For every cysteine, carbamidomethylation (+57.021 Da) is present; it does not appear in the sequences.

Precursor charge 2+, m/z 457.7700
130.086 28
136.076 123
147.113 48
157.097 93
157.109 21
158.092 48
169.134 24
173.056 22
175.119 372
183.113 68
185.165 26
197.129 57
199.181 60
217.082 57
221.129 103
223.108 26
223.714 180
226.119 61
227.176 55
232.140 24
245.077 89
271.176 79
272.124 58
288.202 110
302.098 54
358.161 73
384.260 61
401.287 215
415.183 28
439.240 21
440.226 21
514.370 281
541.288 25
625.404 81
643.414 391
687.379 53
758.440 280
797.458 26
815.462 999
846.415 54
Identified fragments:
175.12: y1 +R
288.20: y2 +L
401.29: y3 +L
514.37: y4 +I
643.41: y5 +E
758.44: y6 +D
815.46: y7 +G
157.10: b2 +VG
272.12: b3 +D
157.11: y1-H2O
158.09: y1-NH3
271.18: y2-NH3
384.26: y3-NH3
625.40: y5-H2O
797.46: y7-H2O
173.06: int GD
199.18: int IL-CO
217.08: int DE-CO
227.18: int IL
245.08: int DE
302.10: int GDE
358.16: int DEI
415.18: int GDEI
Best hit: VGDEILLR
Chance of being right: 99%
PTMs: none
Calculated monoisotopic mass: 913.5233 Da
Precursor mass error: +2.4 ppm
Order not shown by the fragments: none

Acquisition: Organism(s): Cajanus cajan. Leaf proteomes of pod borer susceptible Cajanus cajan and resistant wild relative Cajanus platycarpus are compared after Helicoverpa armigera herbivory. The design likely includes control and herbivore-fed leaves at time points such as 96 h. Enzymatic digestion was performed using trypsin. Mass spectrometer used: Q Exactive HF.